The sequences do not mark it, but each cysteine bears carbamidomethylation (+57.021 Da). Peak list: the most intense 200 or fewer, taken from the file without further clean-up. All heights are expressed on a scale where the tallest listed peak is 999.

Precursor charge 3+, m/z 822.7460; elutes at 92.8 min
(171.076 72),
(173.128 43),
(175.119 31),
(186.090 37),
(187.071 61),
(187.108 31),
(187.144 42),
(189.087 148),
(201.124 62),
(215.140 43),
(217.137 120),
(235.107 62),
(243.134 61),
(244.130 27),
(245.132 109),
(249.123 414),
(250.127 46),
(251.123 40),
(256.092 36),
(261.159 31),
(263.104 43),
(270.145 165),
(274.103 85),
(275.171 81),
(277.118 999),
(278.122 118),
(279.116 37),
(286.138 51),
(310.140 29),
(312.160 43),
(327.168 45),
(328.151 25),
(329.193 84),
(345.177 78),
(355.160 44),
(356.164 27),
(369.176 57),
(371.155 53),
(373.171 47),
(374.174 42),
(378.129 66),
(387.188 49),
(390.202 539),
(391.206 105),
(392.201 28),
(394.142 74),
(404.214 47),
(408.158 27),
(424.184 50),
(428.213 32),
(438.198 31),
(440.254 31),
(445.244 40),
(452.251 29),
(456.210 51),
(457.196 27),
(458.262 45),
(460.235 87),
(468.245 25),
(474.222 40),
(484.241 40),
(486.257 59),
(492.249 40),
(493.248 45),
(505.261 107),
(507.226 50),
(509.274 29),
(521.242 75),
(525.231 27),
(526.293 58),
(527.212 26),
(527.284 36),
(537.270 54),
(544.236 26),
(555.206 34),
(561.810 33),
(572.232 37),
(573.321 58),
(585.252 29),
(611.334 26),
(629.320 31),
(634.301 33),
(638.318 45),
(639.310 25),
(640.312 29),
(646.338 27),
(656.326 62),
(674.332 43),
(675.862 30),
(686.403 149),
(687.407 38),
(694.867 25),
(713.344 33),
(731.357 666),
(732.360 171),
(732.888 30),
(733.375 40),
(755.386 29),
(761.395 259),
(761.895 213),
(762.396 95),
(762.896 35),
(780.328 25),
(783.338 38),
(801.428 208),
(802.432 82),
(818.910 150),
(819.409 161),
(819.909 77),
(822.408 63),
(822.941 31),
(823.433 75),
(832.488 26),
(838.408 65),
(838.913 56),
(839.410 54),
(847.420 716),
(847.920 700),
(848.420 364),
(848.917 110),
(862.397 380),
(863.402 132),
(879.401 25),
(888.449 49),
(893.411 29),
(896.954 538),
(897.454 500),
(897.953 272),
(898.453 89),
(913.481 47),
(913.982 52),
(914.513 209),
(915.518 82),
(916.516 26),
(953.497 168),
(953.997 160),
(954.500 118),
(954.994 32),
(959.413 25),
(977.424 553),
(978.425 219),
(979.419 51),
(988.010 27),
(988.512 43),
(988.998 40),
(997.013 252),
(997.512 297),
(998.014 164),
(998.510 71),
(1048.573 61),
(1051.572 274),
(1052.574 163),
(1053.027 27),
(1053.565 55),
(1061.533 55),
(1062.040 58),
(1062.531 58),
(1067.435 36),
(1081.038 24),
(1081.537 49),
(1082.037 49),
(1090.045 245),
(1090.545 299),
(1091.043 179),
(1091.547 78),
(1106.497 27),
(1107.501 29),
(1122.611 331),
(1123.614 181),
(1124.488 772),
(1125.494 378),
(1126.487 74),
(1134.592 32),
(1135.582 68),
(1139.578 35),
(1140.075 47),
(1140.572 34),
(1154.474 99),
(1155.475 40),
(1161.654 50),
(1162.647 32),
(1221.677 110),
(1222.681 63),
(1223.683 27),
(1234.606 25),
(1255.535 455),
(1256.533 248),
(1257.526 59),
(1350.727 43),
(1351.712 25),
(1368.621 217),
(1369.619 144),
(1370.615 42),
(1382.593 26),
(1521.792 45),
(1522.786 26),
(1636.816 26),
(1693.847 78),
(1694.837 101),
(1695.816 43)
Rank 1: TSVGESLVGDGNEVAHIDLIMGPR - very strong
Calculated monoisotopic mass: 2465.2220 Da
Error: -2.4 ppm
Intensity explained: 50%
Backbone bonds with an ion: 21 of 23
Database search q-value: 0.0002
Measured neutral mass: 2465.216 Da
Order taken from the database: T1-S2, G22-P23
Fragment assignments: b2-H2O 171.076, y1 175.119, b2 189.087, internal SVG 244.130, internal GES-H2O 256.092, b3-H2O 270.145, internal GES 274.103, internal VGE 286.138, b4-H2O 327.168, y3 329.193, b4 345.177, internal SVGE 373.171, internal GESL 387.188, b5-H2O 456.210, y4 460.235, b5 474.222, y9++ 526.293, y10++ 561.810, y5 573.321, a7 646.338, b7-H2O 656.326, b7 674.332, y12++ 675.862, y6 686.403, y6 13C 687.407, y13++ 732.888, y14++ 761.395, y14++ 13C 761.895, y14++ 13C2 762.396, y14++ 13C3 762.896, y7 801.428, y7 13C 802.432, y15++ 818.910, y15++ 13C 819.409, y15++ 13C2 819.909, y16-H2O++ 838.408, y16-H2O++ 13C 838.913, y16-H2O++ 13C2 839.410, y16++ 847.420, y16++ 13C 847.920, y16++ 13C2 848.420, y16++ 13C3 848.917, y17-NH3++ 888.449, y17++ 896.954, y17++ 13C 897.454, y17++ 13C2 897.953, y17++ 13C3 898.453, y8 914.513, y8 13C 915.518, y8 13C2 916.516, y18++ 953.497, y18++ 13C 953.997, y18++ 13C2 954.500, y18++ 13C3 954.994, y19-H2O++ 988.010, y19-H2O++ 13C 988.512, y19++ 997.013, y19++ 13C 997.512, y19++ 13C2 998.014, y19++ 13C3 998.510, y9 1051.572, y9 13C 1052.574, y20-NH3++ 1053.027, y20++ 1061.533, y20++ 13C 1062.040, y21-H2O++ 1081.038, y21-NH3++ 1081.537, y21-NH3++ 13C 1082.037, y21++ 1090.045, y21++ 13C 1090.545, y21++ 13C2 1091.043, y21++ 13C3 1091.547, y10 1122.611, y10 13C 1123.614, y22++ 1139.578, y22++ 13C 1140.075, y22++ 13C2 1140.572, y11 1221.677, y11 13C 1222.681, y11 13C2 1223.683, y12 1350.727, y14 1521.792, y14 13C 1522.786, y15 1636.816, y16 1693.847, y16 13C 1694.837

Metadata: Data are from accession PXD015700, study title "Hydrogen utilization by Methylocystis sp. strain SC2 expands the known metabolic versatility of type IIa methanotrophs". The sample material stems from Methylocystis hydrogenophila. Recorded for this sample: strain: SC2; material: cells. Digestion protease: trypsin. Instrument of acquisition: Q Exactive.